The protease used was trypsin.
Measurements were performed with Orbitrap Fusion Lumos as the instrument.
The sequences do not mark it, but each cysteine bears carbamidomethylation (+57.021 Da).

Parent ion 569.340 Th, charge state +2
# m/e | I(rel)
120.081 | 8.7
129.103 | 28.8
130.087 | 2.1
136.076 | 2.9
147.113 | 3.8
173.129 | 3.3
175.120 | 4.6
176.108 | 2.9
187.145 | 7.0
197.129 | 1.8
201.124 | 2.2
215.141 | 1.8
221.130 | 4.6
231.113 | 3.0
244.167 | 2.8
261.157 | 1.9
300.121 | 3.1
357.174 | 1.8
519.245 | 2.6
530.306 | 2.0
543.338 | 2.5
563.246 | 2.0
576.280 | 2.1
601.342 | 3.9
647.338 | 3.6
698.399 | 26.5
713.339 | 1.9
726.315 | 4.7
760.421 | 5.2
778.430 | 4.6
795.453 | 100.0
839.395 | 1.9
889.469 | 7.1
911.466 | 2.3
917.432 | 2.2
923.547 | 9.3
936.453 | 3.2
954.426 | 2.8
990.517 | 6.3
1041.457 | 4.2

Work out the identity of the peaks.
y1: 175.120
y5: 530.306
y6: 601.342
y7: 698.399
y8: 795.453
y9: 923.547
b2: 215.141
y8-NH3: 778.430
b2-H2O: 197.129
a2: 187.145

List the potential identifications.
- TLKPPAVAGQR (99%)
Likely interfering peptide: FTELKEENK (2+), giving y1 147.113, y2 261.157, y4 519.245, y5 647.338, y6 760.421, y7 889.469, y8 990.517